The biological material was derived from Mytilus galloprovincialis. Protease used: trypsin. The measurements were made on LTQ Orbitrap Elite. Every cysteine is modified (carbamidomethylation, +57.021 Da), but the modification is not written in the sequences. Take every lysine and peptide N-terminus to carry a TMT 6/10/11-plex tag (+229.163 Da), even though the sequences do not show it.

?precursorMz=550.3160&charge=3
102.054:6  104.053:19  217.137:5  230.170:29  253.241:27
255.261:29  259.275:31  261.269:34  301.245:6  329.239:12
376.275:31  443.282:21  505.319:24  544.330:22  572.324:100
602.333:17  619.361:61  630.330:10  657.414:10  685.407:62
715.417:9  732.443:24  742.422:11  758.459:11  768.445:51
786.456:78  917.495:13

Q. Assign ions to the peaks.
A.
| m/z | ion |
|---|---|
| 376.275 | y1 +K |
| 505.319 | y2 +E |
| 619.361 | y3 +N |
| 732.443 | y4 +L |
| 329.239 | b1 +V |
| 443.282 | b2 +N |
| 572.324 | b3 +E |
| 685.407 | b4 +L |
| 786.456 | b5 +T |
| 917.495 | b6 +M |
| 602.333 | y3-17 |
| 715.417 | y4-17 |
| 768.445 | b5-18 |
| 301.245 | a1 |
| 544.330 | a3 |
| 657.414 | a4 |
| 758.459 | a5 |
| 102.054 | Imm-E |
| 104.053 | Imm-M |
| 230.170 | tag ion |

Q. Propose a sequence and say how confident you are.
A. VNELTMLNEK
Certainty: 0.99